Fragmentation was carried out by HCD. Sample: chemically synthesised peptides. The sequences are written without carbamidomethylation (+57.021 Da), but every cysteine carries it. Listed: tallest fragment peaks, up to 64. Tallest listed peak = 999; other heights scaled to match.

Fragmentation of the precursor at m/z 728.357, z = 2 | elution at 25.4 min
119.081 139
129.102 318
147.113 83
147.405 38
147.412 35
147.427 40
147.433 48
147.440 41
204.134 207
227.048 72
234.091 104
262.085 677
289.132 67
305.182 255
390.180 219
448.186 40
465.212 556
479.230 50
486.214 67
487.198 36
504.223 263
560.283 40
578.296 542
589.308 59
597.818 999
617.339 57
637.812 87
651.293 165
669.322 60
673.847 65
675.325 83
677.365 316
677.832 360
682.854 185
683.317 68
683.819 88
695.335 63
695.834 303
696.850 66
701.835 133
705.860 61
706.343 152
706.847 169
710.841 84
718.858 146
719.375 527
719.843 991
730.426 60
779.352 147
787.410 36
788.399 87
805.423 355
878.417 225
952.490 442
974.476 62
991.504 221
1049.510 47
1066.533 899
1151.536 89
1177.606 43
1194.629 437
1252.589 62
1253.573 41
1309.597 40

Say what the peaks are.
* 147.113 = y1 +K
* 204.134 = y2 +G
* 305.182 = y3 +T
* 465.212 = y4 +C
* 578.296 = y5 +L
* 677.365 = y6 +V
* 805.423 = y7 +Q
* 952.490 = y8 +F
* 1066.533 = y9 +N
* 1194.629 = y10 +K
* 597.818 = y10^2
* 677.832 = y11^2 +C
* 262.085 = b2 +TC
* 390.180 = b3 +K
* 504.223 = b4 +N
* 651.293 = b5 +F
* 779.352 = b6 +Q
* 878.417 = b7 +V
* 991.504 = b8 +L
* 1151.536 = b9 +C
* 1252.589 = b10 +T
* 1309.597 = b11 +G
* 129.102 = y1-H2O
* 448.186 = y4-NH3
* 560.283 = y5-H2O
* 787.410 = y7-H2O
* 788.399 = y7-NH3
* 1049.510 = y9-NH3
* 1177.606 = y10-NH3
* 589.308 = y10-NH3^2
* 669.322 = y11-NH3^2
* 486.214 = b4-H2O
* 487.198 = b4-NH3
* 974.476 = b8-NH3
* 234.091 = a2
* 719.843 = parent-NH3^2
* 289.132 = internal CK

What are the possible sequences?
  TCKNFQVLCTGK - firm, 99%

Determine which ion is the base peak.
The peak at m/z 597.818 is the ion y10^2, which here means the last 10 residues (KNFQVLCTGK), charge 2+.